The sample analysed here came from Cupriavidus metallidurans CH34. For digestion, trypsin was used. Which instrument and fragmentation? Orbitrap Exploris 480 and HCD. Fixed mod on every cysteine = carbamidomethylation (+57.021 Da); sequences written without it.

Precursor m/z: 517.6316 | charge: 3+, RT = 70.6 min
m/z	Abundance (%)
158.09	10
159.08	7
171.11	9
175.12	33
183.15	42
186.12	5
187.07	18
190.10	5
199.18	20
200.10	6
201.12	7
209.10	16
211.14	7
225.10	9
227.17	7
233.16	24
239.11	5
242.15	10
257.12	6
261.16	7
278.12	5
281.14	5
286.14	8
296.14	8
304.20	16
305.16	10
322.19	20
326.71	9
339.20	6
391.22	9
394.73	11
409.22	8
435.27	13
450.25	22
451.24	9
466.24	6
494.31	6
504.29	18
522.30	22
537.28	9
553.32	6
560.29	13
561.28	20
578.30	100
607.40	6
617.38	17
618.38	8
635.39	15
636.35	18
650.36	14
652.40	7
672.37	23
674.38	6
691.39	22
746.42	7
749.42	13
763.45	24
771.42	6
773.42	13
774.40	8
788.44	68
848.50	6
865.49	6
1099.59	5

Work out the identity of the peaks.
y1-NH3 (158.09) | y1 (175.12) | internal-PI-CO (183.15) | a2 (199.18) | internal-SI (201.12) | internal-AH (209.10) | internal-PI (211.14) | internal-HS (225.10) | b2 (227.17) | internal-IQ (242.15) | internal-QQ (257.12) | internal-AHS-H2O (278.12) | y4-NH3++ (281.14) | internal-AHS (296.14) | y2-NH3 (305.16) | y2 (322.19) | internal-IQP (339.20) | y6++ (394.73) | internal-LAHS (409.22) | b4 (435.27) | y3 (450.25) | internal-HSIQ (466.24) | a5 (494.31) | b5-H2O (504.29) | b5 (522.30) | y4-H2O (560.29) | y4-NH3 (561.28) | y4 (578.30) | a6 (607.40) | b6-H2O (617.38) | b6 (635.39) | y5 (691.39) | b7-NH3 (746.42) | b7 (763.45) | y6-NH3 (771.42) | y6 (788.44) | y9-NH3 (1099.59)

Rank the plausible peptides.
LLAHSIQPIQQFR - 0.99

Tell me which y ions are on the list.
y1, y2, y3, y4, y5 and y6.

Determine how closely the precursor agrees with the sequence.
By calculation the m/z is 517.6316, which means an error of 0.0 ppm.

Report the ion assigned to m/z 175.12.
What appears at m/z 175.12 is y1, namely the last residue (R), charge 1+.

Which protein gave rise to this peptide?
HTH OST-type domain-containing protein (Rmet_3395, Q1LHV9), residues 59 to 71.